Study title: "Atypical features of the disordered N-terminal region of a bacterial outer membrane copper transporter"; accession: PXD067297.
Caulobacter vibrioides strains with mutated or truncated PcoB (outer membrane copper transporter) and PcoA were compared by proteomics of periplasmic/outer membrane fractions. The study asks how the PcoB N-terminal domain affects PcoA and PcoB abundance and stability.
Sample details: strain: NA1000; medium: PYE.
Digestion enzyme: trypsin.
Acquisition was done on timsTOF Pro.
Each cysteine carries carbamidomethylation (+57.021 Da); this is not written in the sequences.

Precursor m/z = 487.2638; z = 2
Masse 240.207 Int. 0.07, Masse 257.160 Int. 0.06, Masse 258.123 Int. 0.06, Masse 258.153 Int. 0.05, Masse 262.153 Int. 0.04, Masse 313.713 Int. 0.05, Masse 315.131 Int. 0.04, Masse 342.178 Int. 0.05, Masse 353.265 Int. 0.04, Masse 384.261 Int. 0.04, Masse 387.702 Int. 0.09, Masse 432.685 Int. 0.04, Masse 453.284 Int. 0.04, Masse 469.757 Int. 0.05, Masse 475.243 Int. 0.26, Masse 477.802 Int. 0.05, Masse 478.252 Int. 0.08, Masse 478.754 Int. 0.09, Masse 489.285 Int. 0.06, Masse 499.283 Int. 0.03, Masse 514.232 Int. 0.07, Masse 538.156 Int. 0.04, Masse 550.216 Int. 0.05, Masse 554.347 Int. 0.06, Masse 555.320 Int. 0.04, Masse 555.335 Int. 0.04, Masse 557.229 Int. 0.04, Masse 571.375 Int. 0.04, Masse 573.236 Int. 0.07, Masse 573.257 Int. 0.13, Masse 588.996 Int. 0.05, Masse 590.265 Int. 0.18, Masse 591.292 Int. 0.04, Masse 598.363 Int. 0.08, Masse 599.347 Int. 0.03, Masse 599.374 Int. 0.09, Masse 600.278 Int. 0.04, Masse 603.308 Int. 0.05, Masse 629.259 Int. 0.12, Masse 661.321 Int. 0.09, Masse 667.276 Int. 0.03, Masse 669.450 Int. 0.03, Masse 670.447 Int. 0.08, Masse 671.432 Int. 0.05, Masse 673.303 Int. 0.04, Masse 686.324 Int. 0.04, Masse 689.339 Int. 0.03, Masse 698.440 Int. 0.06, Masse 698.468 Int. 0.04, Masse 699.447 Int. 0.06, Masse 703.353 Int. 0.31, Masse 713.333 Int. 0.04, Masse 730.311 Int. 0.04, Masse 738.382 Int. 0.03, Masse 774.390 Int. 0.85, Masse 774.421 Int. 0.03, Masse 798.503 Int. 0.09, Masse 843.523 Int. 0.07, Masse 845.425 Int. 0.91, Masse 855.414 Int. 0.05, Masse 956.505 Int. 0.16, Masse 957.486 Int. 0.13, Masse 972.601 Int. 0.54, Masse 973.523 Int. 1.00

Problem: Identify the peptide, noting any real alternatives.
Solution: KAALDYHR, 99%

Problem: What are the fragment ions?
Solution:
  384.26 b4
  387.70 y6^2
  475.24 y3
  478.25 prec-H2O^2
  478.75 prec-NH3^2
  499.28 b5
  573.24 y4-NH3
  590.27 y4
  686.32 y5-NH3
  703.35 y5
  774.39 y6
  845.43 y7
  973.52 prec

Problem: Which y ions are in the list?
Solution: y3, y4, y5, y6 and y7.

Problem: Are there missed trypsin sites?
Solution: The chain stayed uncut after K1, which makes 1.

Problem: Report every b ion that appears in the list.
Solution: b4 and b5.

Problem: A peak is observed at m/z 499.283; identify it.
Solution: m/z 499.283 represents b5, namely the first 5 residues (KAALD), charge 1+.